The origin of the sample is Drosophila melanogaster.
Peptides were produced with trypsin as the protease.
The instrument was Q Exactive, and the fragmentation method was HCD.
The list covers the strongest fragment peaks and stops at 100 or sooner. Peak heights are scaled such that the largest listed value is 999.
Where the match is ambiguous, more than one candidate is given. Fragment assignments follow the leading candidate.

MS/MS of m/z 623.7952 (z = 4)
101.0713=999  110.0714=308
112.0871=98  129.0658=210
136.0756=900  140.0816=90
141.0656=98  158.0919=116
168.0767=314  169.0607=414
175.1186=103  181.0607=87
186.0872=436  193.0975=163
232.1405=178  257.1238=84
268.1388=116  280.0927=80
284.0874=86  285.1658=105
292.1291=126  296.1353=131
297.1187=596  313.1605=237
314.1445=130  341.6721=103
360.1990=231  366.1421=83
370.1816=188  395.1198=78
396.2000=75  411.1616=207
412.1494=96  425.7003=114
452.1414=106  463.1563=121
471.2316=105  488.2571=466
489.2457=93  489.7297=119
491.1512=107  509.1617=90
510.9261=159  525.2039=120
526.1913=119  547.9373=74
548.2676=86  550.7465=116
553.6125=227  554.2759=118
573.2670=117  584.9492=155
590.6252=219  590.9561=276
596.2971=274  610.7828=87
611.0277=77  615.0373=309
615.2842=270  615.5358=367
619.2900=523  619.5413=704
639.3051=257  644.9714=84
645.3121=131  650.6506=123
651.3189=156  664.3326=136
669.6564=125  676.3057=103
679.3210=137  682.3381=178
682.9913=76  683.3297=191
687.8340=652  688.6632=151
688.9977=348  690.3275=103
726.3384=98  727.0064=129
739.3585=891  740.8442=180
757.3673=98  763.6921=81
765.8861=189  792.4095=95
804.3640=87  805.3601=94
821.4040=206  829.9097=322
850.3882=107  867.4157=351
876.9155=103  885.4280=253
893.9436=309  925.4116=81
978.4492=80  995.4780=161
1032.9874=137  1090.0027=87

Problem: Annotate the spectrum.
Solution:
175.1186: y1 +R
232.1405: y2 +G
360.1990: y3 +Q
488.2571: y4 +Q
313.1605: y5++ +H
682.3381: y6 +G
341.6721: y6++
739.3585: y7 +G
370.1816: y7++
867.4157: y8 +Q
995.4780: y9 +Q
639.3051: y12++ +PGQ
687.8340: y13++ +P
765.8861: y14++ +R
510.9261: y14+++
829.9097: y15++ +Q
553.6125: y15+++
893.9436: y16++ +Q
596.2971: y16+++
650.6506: y17+++ +Y
669.6564: y18+++ +G
688.6632: y19+++ +G
1090.0027: y20++ +D
727.0064: y20+++
186.0872: b2 +QG
314.1445: b3 +Q
471.2316: y4-NH3
850.3882: y8-NH3
425.7003: y8-NH3++
978.4492: y9-NH3
489.7297: y9-NH3++
679.3210: y13-NH3++
757.3673: y14-NH3++
821.4040: y15-NH3++
885.4280: y16-NH3++
168.0767: b2-H2O
169.0607: b2-NH3
296.1353: b3-H2O
297.1187: b3-NH3
411.1616: b4-H2O
412.1494: b4-NH3
525.2039: b6-H2O
526.1913: b6-NH3
550.7465: b10-H2O++
676.3057: b13-H2O++
804.3640: b15-H2O++
925.4116: b18-H2O++
101.0713: a1
158.0919: a2
619.2900: prec-H2O++++
619.5413: prec-NH3++++
257.1238: QQ internal
285.1658: QR internal
292.1291: YQ internal
110.0714: immonium H
112.0871: immonium R-NH3
136.0756: immonium Y
688.9977: y19+++ 13C

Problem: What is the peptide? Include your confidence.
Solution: QGQDGGYQQRPPGQQQGGHQQGR
Confidence: confident

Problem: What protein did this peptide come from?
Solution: Protein argonaute-2 (AGO2, Q9VUQ5), residues 127 to 149.